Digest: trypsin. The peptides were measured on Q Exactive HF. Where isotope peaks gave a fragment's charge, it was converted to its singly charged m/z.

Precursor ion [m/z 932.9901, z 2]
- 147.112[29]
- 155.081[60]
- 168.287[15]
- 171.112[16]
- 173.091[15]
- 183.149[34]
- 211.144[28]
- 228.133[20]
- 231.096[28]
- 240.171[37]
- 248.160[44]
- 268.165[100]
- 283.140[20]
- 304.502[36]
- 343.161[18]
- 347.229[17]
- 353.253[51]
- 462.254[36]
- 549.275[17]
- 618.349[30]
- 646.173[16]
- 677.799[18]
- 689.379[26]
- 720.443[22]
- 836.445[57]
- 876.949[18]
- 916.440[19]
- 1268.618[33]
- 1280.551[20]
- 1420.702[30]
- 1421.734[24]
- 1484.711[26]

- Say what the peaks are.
  147.11 y1
155.08 int. PG
171.11 int. GI
173.09 int. TA
183.15 a2
211.14 b2
228.13 int. AGV
231.10 int. ET
240.17 a3
248.16 y2
268.17 b3
343.16 int. AGVD
347.23 y3
462.25 y4
618.35 y6
689.38 y7
836.45 y8
916.44 b9
1484.71 y14

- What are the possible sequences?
  LPGISETAM[+15.9949]IFAGVDVTK (99%)

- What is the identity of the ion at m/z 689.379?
  m/z 689.379 = y7; the last 7 residues (AGVDVTK), charge 1+.